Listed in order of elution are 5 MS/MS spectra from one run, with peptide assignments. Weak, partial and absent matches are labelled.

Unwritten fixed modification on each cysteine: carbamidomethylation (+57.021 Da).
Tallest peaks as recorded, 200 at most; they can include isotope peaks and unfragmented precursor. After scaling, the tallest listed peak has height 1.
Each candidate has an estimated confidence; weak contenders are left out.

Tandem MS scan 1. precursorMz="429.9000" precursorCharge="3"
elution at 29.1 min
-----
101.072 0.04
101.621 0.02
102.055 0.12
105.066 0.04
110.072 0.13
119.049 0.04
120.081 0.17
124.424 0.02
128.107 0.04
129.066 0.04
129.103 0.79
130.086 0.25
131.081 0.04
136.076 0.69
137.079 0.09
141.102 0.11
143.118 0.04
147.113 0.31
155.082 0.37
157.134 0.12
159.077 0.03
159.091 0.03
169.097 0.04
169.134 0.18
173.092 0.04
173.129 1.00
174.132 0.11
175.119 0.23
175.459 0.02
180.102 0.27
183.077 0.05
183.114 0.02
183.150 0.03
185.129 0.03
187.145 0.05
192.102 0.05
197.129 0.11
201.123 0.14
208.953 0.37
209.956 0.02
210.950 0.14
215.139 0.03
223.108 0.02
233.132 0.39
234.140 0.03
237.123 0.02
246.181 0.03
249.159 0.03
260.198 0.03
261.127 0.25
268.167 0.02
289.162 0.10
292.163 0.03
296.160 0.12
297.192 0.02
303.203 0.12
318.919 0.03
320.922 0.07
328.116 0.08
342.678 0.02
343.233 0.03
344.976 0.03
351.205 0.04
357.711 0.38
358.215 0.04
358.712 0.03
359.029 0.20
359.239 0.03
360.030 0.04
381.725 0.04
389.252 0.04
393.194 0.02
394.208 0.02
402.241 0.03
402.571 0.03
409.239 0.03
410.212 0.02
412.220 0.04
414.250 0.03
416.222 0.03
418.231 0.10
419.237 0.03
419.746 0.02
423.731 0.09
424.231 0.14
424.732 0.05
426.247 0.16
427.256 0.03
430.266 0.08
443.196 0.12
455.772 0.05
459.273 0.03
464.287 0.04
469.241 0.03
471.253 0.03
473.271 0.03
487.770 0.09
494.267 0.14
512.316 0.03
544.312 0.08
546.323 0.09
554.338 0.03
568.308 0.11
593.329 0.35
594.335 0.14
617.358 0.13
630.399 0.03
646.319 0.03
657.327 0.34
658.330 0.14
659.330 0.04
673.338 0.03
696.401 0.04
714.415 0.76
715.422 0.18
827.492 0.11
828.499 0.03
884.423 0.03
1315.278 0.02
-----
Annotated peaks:
147.113	y1
246.181	y2
303.203	y3
418.231	y4
546.323	y5
617.358	y6
714.415	y7
357.711	y7^2
827.492	y8
414.250	y8^2
487.770	y9^2
544.312	y10^2
129.103	y1-H2O
130.086	y1-NH3
696.401	y7-H2O
455.772	y9-CH4SO^2
512.316	y10-CH4SO^2
183.077	b2-H2O
296.160	b3-H2O
443.196	b4-H2O
102.055	a1
173.092	a2
424.231	precursor-NH3^3
297.192	int(PAK)
412.220	int(PAKD)
469.241	int(PAKDG)
568.308	int(PAKDGV)
358.215	y7^2 iso1
419.237	y4 iso1
715.422	y7 iso1
828.499	y8 iso1
Possible sequences:
* EALM[+15.9949]IPAKDGVK (fairly confident)
Theoretical neutral mass: 1286.6904 Da; Matched intensity: 34%; From protein: Adenosine deaminase 2 (ADA2, Q9NZK5); Location: 339-350

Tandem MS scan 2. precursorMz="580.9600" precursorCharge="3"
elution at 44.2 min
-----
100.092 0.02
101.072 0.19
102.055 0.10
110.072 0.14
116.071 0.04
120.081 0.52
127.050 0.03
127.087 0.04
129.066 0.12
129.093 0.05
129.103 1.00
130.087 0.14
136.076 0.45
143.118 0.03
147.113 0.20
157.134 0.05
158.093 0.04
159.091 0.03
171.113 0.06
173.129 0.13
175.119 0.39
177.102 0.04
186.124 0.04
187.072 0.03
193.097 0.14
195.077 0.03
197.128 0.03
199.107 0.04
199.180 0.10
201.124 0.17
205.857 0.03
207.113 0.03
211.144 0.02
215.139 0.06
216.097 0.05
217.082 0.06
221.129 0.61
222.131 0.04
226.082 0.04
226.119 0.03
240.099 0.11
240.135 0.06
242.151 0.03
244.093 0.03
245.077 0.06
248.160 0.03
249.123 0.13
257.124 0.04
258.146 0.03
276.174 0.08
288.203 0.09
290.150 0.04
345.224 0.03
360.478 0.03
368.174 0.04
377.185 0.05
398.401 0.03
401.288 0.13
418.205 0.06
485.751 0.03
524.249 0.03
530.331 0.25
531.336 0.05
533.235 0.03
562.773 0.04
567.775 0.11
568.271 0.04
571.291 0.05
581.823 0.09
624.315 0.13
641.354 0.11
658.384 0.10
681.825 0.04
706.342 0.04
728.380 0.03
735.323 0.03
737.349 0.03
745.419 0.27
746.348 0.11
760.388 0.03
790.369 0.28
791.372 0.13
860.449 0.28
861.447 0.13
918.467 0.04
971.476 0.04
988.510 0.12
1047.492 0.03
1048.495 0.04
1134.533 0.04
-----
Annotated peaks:
175.119	y1
288.203	y2
401.288	y3
530.331	y4
658.384	y5
745.419	y6
860.449	y7
988.510	y8
276.174	b2
624.315	b5
158.093	y1-NH3
971.476	y8-NH3
485.751	y8-H2O^2
368.174	b6-NH3^2
533.235	b9-NH3^2
101.072	imm Q
102.055	imm E
120.081	imm F
136.076	imm Y
531.336	y4 iso1
861.447	y7 iso1
Possible sequences:
* FKGYQQQDSQELLR via the M+1 peak (tentative)
* FKGYQQ[+0.9840]QDSQELLR (doubtful)
From protein: Ubiquitin carboxyl-terminal hydrolase 16 (USP16, Q9Y5T5); Location: 292-305
Looks chimeric with: TFEDISEKGSLDQDR, 3+, precursor 580.61. Ions: b2 249.123, y3 418.205, y7 790.369, y8 918.467, y10 1134.533

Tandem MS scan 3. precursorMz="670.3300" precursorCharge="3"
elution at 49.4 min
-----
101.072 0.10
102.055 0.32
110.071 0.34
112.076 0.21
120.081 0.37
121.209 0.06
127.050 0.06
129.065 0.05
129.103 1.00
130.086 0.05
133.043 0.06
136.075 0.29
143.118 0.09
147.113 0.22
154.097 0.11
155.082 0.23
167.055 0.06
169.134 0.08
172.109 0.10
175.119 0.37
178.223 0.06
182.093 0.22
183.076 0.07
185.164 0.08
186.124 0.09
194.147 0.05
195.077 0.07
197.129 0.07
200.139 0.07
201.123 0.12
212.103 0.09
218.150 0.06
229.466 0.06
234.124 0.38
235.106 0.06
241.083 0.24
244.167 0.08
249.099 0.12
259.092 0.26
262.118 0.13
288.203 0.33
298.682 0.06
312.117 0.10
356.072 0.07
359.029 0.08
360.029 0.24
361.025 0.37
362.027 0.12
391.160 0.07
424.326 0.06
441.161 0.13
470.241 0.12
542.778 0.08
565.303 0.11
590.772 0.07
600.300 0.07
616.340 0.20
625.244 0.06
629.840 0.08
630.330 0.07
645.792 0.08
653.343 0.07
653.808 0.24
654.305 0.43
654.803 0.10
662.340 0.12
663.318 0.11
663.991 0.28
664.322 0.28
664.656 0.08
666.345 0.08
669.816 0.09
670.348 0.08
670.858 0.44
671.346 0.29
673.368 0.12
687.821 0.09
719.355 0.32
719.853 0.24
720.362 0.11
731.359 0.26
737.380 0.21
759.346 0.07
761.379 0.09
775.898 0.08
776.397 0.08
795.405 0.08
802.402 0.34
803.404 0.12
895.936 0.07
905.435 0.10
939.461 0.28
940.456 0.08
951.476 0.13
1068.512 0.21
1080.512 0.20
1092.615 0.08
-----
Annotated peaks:
175.119	y1
288.203	y2
616.340	y5
731.359	y6
802.402	y7
939.461	y8
470.241	y8^2
1068.512	y9
719.355	y12^2
775.898	y13^2
653.808	y11-H2O^2
654.305	y11-NH3^2
895.936	y15-H2O^2
182.093	b2-H2O
183.076	b2-NH3
312.117	b3-NH3
441.161	b4-NH3
666.345	b6-H2O
687.821	b12-H2O^2
101.072	a1
172.109	a2
663.991	precursor-H2O^3
102.055	imm E
110.071	imm H
654.803	y11-NH3^2 iso1
664.322	precursor-H2O^3 iso1
664.656	precursor-H2O^3 iso2
719.853	y12^2 iso1
776.397	y13^2 iso1
803.404	y7 iso1
940.456	y8 iso1
Possible sequences:
* QAEELIQQEHADQAEIR via the M+1 peak (fairly confident)
Theoretical neutral mass: 2006.9657 Da; Matched intensity: 40%; From protein: Interferon-induced protein with tetratricopeptide repeats 3 (IFIT3, O14879); Location: 76-92

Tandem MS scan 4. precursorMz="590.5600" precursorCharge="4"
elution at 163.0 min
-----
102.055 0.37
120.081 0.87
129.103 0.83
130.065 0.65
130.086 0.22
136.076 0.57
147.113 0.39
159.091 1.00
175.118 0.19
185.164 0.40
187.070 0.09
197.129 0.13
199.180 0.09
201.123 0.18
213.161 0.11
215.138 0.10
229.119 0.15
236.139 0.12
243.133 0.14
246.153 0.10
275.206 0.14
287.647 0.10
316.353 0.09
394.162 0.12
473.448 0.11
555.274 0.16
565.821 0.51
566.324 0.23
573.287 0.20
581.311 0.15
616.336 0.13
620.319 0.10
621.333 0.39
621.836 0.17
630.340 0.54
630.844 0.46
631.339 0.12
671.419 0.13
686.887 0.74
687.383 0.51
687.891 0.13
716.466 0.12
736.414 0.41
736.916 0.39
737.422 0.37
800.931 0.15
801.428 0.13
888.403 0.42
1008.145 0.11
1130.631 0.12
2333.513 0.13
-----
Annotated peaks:
147.113	y1
275.206	y2
716.466	y6
1130.631	y10
565.821	y10^2
630.340	y11^2
686.887	y12^2
736.414	y13^2
800.931	y14^2
573.287	b5
888.403	b7
129.103	y1-H2O
130.086	y1-NH3
621.333	y11-H2O^2
555.274	b5-H2O
187.070	int(EG)
201.123	int(VT)
215.138	int(LE-CO)
229.119	int(EV)
243.133	int(LE)
102.055	imm E
159.091	imm W
566.324	y10^2 iso1
621.836	y11-H2O^2 iso1
630.844	y11^2 iso1
687.383	y12^2 iso1
736.916	y13^2 iso1
737.422	y13^2 iso2
801.428	y14^2 iso1
Possible sequences:
* N[+0.9840]KEVTWEVLEGEVEKEALKK (fairly confident)
Theoretical neutral mass: 2358.2319 Da; Matched intensity: 67%; From protein: Lupus La protein (SSB, P05455); Location: 298-317

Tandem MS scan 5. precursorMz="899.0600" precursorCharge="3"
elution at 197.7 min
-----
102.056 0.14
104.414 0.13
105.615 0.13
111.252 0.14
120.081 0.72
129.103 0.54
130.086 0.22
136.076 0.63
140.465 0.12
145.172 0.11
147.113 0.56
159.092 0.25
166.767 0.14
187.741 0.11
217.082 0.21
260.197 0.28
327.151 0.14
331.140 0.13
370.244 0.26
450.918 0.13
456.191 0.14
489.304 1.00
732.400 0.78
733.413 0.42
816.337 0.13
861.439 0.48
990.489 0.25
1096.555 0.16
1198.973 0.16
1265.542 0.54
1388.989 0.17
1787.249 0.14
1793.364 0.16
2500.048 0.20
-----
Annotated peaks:
147.113	y1
260.197	y2
489.304	y4
732.400	y6
861.439	y7
990.489	y8
1265.542	y10
129.103	y1-H2O
130.086	y1-NH3
370.244	y3-H2O
331.140	b3-H2O
217.082	int(SE)
102.056	imm E
120.081	imm F
136.076	imm Y
159.092	imm W
Possible sequences:
* FSNPYSIEYSELDCEEGWTQLK (fairly confident)
Theoretical neutral mass: 2694.1796 Da; Matched intensity: 71%; From protein: Interferon-induced protein with tetratricopeptide repeats 3 (IFIT3, O14879); Location: 127-148

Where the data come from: The sample was prepared from Homo sapiens. The sample: material: peripheral blood mononuclear cells; treatment: inflammatory stimulation plus dexamethasone; extract: cytoplasmic proteins. The digest was prepared with trypsin. Fragmentation used: HCD.